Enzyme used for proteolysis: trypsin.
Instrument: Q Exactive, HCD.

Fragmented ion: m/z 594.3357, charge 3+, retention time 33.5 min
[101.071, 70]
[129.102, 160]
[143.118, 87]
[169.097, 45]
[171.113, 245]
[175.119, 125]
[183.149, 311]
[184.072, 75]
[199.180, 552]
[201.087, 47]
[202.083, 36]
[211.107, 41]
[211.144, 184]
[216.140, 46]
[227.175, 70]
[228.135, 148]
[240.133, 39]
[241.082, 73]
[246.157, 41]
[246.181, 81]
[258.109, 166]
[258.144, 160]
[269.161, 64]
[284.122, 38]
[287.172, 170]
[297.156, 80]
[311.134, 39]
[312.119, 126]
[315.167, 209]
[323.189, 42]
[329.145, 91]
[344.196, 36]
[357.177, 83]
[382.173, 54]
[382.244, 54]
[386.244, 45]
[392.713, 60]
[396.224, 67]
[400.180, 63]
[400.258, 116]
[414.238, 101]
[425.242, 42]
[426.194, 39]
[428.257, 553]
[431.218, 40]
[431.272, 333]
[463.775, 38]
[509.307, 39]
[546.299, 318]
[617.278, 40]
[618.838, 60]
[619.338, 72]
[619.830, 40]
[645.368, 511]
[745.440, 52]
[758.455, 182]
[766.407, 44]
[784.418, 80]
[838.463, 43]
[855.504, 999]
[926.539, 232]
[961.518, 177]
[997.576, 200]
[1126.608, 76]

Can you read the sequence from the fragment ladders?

The 3+ precursor ion, m/z 594.3357, has neutral mass 1779.985 Da.

y ladder from the C-terminus, baseline water + proton = 19.018:
y1 175.119: +156.101 = R
y2 246.157: +71.038 = A
y3 431.272: +185.115 = K(+57.02)
y4 546.299: +115.027 = D
y5 645.368: +99.069 = V
y6 758.455: +113.087 = L/I
y7 855.504: +97.049 = P
y8 926.539: +71.035 = A
y9 997.576: +71.037 = A
y10 1126.608: +129.032 = E
End of the y ladder to MH+: 654.38 = an unresolved gap

b series, read from the N-terminus, beginning at a proton (1.007):
b2 171.113: +170.106 = a mass that would fit A + V, or G + L/I
b3 258.144: +87.031 = S
b4 315.167: +57.023 = G
b(n) 784.418: +469.251 = an unresolved gap

From b 315.167, y 1126.608 and the neutral mass: 340.22 = an unresolved gap

These steps get as far as [170.106 Da]SG[340.22 Da]EAAPLVDK[+57.0215]AR, leaving the gaps open. Each L may be isoleucine.

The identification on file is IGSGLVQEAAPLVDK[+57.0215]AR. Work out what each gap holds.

Gap 170.106 -> IG (170.106)
Gap 340.22 -> LVQ (340.211)
Calculated mass 1779.984 Da; observed 1779.985 Da.

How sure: 85%
Next best: IGSGVLQEAAPLVDK[+57.0215]AR (confidence 5%)
Assigned peaks, taking the likeliest candidate: 855.504 (y7), 645.368 (y5), 431.272 (y3), 546.299 (y4), 183.149 (PL-CO internal), 171.113 (b2), 926.539 (y8), 315.167 (b4), 997.576 (y9), 211.144 (PL internal), 758.455 (y6), 287.172 (a4), 258.109 (QE internal), 258.144 (b3), 228.135 (VQ internal), 175.119 (y1), 329.145 (QEA internal), 143.118 (a2), 357.177 (VQE internal), 784.418 (b8), 297.156 (b4-H2O), 1126.608 (y10), 184.072 (GSG-H2O internal), 619.338 (y11-NH3 2+), 101.071 (imm Q), 400.180 (QEAA internal), 618.838 (y11-H2O 2+), 201.087 (EA internal), 216.140 (y3 2+), 169.097 (AP internal), 766.407 (b8-H2O), 425.242 (PLVD internal), 323.189 (y5 2+), 246.157 (y2), 240.133 (b3-H2O), 509.307 (b6-H2O), 311.134 (QEA-H2O internal), 463.775 (y8 2+), 202.083 (GSG internal)